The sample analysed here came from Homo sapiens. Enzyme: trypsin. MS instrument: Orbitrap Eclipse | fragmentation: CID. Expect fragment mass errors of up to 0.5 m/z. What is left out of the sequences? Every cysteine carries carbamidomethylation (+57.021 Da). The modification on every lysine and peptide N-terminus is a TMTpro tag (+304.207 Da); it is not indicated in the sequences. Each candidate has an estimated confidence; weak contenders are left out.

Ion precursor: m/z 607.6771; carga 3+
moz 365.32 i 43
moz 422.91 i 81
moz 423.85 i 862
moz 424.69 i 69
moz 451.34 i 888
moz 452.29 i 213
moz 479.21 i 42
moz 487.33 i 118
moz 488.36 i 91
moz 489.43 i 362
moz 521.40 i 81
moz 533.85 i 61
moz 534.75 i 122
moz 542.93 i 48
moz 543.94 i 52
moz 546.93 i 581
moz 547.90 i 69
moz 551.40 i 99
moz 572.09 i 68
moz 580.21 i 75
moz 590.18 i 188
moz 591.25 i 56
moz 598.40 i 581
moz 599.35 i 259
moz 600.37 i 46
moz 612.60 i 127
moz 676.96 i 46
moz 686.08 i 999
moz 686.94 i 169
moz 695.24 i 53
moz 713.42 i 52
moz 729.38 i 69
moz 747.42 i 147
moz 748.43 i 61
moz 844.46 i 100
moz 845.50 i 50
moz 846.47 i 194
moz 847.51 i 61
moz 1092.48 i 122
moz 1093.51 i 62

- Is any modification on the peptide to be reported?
  The answer is no.

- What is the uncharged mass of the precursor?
  In daltons, 1820.009, from (m/z − 1.00728) × 3.

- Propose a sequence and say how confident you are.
  SLELVMDMFK, 99%

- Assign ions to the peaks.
  365.32,y3 2+
422.91,y4 2+
423.85,b5 2+
451.34,y1
452.29,y1 M+1
479.21,y5-H2O 2+
487.33,b2-H2O
489.43,b6 2+
546.93,b7 2+
598.40,y2
599.35,y2 M+1
612.60,b8 2+
676.96,b9-H2O 2+
686.08,b9 2+
747.42,b4
748.43,b4 M+1
844.46,y4
845.50,y4 M+1
846.47,b5
847.51,b5 M+1
1092.48,b7
1093.51,b7 M+1

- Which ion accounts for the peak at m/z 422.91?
  m/z 422.91: y4 2+, the last 4 residues (DMFK), charge 2+.